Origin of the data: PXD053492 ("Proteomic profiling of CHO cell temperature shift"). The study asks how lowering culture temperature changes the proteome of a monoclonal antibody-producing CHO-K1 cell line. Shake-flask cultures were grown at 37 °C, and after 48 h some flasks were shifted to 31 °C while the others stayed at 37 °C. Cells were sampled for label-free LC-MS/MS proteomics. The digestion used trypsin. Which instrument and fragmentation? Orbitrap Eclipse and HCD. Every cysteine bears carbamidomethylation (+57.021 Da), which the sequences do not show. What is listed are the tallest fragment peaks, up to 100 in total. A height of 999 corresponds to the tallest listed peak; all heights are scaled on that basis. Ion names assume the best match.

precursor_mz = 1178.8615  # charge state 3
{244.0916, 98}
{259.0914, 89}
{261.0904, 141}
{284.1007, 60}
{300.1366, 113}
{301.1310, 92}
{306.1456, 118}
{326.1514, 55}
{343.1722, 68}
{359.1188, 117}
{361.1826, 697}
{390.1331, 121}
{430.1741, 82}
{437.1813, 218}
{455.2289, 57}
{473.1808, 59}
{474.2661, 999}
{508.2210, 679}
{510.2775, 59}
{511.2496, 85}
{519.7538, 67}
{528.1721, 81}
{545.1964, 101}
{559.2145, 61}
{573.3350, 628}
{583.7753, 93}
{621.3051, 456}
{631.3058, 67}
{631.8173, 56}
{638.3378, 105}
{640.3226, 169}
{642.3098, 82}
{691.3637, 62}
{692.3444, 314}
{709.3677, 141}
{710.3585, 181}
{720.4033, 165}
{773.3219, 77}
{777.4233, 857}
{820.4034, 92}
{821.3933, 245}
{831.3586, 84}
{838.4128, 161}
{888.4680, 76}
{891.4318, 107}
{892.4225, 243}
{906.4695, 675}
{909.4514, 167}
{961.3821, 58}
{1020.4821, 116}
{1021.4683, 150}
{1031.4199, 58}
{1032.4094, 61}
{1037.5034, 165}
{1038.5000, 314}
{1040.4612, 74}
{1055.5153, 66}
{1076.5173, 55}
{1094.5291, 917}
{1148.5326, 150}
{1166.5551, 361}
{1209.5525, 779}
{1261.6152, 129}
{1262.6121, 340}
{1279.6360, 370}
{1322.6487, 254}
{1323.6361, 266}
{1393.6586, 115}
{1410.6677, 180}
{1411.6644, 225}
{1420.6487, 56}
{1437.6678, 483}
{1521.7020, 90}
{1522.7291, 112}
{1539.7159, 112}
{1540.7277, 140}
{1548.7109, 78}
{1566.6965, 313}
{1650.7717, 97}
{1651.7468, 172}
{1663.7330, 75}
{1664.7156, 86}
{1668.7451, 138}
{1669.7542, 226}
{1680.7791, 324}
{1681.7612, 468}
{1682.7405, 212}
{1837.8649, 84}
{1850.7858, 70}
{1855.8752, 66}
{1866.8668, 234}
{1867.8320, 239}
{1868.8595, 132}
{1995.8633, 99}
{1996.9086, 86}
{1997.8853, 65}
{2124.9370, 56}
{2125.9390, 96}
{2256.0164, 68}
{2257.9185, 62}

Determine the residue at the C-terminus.
R (arginine).

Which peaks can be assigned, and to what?
244.0916 (NE internal); 259.0914 (EE internal); 261.0904 (ME internal); 300.1366 (PMA internal); 301.1310 (WN internal); 306.1456 (b3-NH3); 326.1514 (PPM internal); 343.1722 (y3-H2O); 359.1188 (NED internal); 361.1826 (y3); 390.1331 (MEE internal); 430.1741 (EWN internal); 437.1813 (b4-NH3); 474.2661 (y4); 508.2210 (b5-NH3); 510.2775 (PPMAL internal); 545.1964 (WNED internal); 559.2145 (EEWN internal); 573.3350 (y5); 621.3051 (b6-NH3); 638.3378 (b6); 691.3637 (b7-H2O); 692.3444 (b7-NH3); 709.3677 (b7); 720.4033 (y6); 777.4233 (y7); 820.4034 (b8-H2O); 821.3933 (b8-NH3); 838.4128 (b8); 888.4680 (y8-H2O); 891.4318 (b9-H2O); 892.4225 (b9-NH3); 906.4695 (y8); 909.4514 (b9); 1020.4821 (b10-H2O); 1021.4683 (b10-NH3); 1037.5034 (y9); 1038.5000 (b10); 1076.5173 (y10-H2O); 1094.5291 (y10); 1148.5326 (b11-H2O); 1166.5551 (b11); 1209.5525 (y11); 1261.6152 (b12-H2O); 1262.6121 (b12-NH3); 1279.6360 (b12); 1322.6487 (y12); 1393.6586 (b13-NH3); 1410.6677 (b13); 1411.6644 (b13 isotope); 1420.6487 (y13-NH3); 1437.6678 (y13); 1521.7020 (b14-H2O); 1539.7159 (b14); 1540.7277 (b14 isotope); 1548.7109 (y14-H2O); 1566.6965 (y14); 1650.7717 (b15-H2O); 1651.7468 (b15-NH3); 1663.7330 (y15-NH3); 1668.7451 (b15); 1669.7542 (b15 isotope); 1680.7791 (y15); 1995.8633 (y17); 2124.9370 (y18); 2125.9390 (y18 isotope)

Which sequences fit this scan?
QPPMALAEAEQLMEEWNEDLDGMEGFVLEGR
Conf.: 0.99

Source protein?
Protein flightless-1 homolog (Flii, A0A9J7GCW7), residues 885 to 915; the same sequence is also encoded elsewhere (other genes: 1).